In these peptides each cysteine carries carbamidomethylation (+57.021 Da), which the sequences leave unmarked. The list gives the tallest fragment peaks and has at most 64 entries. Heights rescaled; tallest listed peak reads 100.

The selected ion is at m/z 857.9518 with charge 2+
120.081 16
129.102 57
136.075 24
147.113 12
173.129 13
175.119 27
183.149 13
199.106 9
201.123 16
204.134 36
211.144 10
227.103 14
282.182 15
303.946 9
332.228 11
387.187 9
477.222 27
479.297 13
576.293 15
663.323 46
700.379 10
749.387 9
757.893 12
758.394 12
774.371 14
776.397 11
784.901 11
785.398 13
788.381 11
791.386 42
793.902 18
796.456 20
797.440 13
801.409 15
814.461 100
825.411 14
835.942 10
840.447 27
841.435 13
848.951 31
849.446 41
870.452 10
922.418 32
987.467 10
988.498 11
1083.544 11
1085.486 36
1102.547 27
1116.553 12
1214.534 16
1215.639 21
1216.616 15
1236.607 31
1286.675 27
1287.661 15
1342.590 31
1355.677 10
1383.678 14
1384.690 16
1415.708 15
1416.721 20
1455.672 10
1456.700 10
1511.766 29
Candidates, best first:
#1 LSVEALNSLTGEFKGK and a sodium ion in place of a proton (+21.982 Da), position not fixed by the fragments	90%
Source protein: Creatine kinase M-type (Ckm, P07310)
Location: 157-172
Taxon: Mus musculus
Precursor neutral mass: 1713.889 Da
Fragment matches: immonium F (120.081) | y1-H2O (129.102) | y1 (147.113) | a2 (173.129) | b2 (201.123) | y2 (204.134) | b3-H2O (282.182) | y3 (332.228) | SVEA internal (387.187) | y4 (479.297) | y14-NH3 2+ (749.387) | y14 2+ (757.893) | y14 2+ M+1 (758.394) | b15-NH3 2+ (776.397) | b15 2+ (784.901) | b15 2+ M+1 (785.398) | y7 (788.381) | y15 2+ (801.409) | precursor-H2O 2+ (848.951) | precursor-NH3 2+ (849.446) | y9 (988.498) | y10 (1102.547) | y11 (1215.639) | b12 (1236.607) | y12 (1286.675) | a13 (1355.677) | b13 (1383.678) | b13 M+1 (1384.690) | y13 (1415.708) | y13 M+1 (1416.721) | b14 (1511.766)

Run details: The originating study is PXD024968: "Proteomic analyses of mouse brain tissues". Species sampled: Mus musculus. The sample was digested using trypsin. Run on Q Exactive HF, fragmented with HCD.